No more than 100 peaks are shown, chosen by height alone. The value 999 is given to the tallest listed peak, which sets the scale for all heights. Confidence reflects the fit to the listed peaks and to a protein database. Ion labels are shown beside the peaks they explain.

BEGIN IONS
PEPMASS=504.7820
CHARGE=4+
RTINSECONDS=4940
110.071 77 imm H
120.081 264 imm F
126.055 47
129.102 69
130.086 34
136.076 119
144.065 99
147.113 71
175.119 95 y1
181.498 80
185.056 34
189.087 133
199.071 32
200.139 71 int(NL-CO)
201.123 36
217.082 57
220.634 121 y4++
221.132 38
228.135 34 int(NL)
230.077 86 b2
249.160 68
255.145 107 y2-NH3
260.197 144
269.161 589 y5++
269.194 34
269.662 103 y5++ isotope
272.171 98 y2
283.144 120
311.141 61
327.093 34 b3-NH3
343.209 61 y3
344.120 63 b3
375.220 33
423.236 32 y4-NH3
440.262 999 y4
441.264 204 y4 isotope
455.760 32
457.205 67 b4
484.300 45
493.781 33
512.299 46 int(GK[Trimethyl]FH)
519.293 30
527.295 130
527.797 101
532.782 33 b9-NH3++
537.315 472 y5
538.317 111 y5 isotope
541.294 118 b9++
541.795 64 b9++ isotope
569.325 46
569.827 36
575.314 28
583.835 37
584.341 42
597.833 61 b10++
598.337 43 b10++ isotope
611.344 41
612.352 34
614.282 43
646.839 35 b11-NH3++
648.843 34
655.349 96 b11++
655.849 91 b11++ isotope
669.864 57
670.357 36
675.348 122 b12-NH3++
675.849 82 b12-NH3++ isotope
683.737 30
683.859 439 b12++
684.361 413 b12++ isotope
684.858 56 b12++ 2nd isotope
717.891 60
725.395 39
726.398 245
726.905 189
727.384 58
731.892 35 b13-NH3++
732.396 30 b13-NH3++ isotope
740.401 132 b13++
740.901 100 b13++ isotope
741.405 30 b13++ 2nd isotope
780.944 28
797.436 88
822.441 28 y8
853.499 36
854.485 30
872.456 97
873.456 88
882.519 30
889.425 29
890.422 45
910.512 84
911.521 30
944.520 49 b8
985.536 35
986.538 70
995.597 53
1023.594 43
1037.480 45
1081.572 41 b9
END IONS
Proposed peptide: DNNLLGK[Trimethyl]FHLDGIPPAPR (confidence 85%) or another sequence or form (confidence 15%)
Modifications: trimethylation on K7; Mass error: +1.8 ppm; Cleavages seen: 13 of 17; From protein: Heat shock protein HSP70 (HSP70, A0A125YXI9); Species: Toxoplasma gondii; Precursor neutral mass: 2015.099 Da

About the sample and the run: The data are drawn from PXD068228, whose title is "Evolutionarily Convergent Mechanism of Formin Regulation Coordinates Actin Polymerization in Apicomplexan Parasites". Material from Toxoplasma gondii ME49 was analysed. Sample details: strain: ME49; extract: in-gel tryptic digest. Protease: trypsin. The experiment used Orbitrap Eclipse as its mass spectrometer.